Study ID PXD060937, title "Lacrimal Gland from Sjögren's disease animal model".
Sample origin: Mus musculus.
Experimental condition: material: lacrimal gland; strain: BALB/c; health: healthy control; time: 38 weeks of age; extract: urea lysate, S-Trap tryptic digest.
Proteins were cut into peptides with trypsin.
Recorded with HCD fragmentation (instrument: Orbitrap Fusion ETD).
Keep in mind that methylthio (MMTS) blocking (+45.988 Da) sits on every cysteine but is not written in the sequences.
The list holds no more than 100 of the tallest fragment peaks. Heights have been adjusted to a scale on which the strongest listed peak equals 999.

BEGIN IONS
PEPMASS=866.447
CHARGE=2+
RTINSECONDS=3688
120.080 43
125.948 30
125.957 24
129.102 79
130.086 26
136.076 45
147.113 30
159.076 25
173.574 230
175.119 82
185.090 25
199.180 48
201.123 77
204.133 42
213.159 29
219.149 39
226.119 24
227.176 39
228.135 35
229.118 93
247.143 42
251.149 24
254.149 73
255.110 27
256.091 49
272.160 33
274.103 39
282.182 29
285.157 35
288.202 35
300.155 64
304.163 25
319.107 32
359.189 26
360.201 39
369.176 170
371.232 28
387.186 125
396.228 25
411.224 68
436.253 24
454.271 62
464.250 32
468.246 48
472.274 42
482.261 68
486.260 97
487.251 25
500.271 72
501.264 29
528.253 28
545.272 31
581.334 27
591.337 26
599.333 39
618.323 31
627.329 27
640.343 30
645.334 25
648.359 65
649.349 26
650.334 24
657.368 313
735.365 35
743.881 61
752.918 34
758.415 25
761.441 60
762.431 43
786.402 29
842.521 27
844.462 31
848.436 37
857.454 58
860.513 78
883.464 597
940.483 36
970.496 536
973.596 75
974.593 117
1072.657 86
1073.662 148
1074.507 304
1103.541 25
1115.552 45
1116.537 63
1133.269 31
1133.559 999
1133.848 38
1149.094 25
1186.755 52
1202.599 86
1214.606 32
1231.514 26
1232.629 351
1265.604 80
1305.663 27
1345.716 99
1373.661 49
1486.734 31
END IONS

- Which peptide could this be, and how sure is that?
  LDASLVYSPEPSLANR - 99%

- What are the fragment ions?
  136.076: Imm-Y | 159.076: internal AS | 175.119: y1 | 185.090: internal SP | 201.123: a2 | 213.159: internal LV | 229.118: b2 | 256.091: internal DAS-H2O | 272.160: a3 | 274.103: internal DAS | 300.155: b3 | 360.201: y3 | 369.176: b4-H2O | 371.232: internal ASLV | 387.186: b4 | 472.274: a5 | 482.261: b5-H2O | 500.271: b5 | 581.334: b6-H2O | 640.343: y6-NH3 | 657.368: y6 | 743.881: y14-NH3^2 | 786.402: y7 | 883.464: y8 | 970.496: y9 | 1115.552: y10-H2O | 1116.537: y10-NH3 | 1133.559: y10 | 1214.606: y11-H2O | 1232.629: y11 | 1345.716: y12

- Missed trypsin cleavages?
  Zero missed sites.

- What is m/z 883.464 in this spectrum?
  What appears at m/z 883.464 is y8, namely the last 8 residues (PEPSLANR), charge 1+.

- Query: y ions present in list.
  y1, y3, y6, y7, y8, y9, y10, y11 and y12.

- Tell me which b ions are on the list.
  b2, b3, b4 and b5.